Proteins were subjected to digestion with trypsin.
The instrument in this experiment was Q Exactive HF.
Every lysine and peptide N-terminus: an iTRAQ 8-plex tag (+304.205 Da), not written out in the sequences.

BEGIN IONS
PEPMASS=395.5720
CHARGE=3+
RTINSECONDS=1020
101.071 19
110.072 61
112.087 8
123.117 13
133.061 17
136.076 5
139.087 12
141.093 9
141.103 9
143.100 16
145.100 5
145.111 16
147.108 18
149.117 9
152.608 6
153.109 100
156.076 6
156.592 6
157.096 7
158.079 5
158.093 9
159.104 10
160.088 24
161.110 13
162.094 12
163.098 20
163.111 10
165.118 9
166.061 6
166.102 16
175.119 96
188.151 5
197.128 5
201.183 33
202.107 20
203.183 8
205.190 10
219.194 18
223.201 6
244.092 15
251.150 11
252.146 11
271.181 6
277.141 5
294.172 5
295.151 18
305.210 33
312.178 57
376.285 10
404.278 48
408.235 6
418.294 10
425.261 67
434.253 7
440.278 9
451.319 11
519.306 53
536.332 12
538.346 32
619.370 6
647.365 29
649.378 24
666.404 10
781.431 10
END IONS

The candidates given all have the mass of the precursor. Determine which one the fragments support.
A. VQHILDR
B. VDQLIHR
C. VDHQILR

B = VDQLIHR. In terms of matched b and y ions, the counts are 3 for A, 10 for B and 5 for C.

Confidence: high, 99%
Annotation: 101.07: imm. Q | 110.07: imm. H | 112.09: imm. R-NH3 | 156.59: y2++ | 158.09: y1-NH3 | 175.12: y1 | 244.09: int. DQ | 251.15: int. IH | 295.15: y2-NH3 | 305.21: intact tag | 312.18: y2 | 376.29: a1 | 404.28: b1 | 408.24: y3-NH3 | 425.26: y3 | 519.31: b2 | 538.35: y4 | 619.37: a3 | 647.37: b3 | 649.38: y5-NH3 | 666.40: y5 | 781.43: y6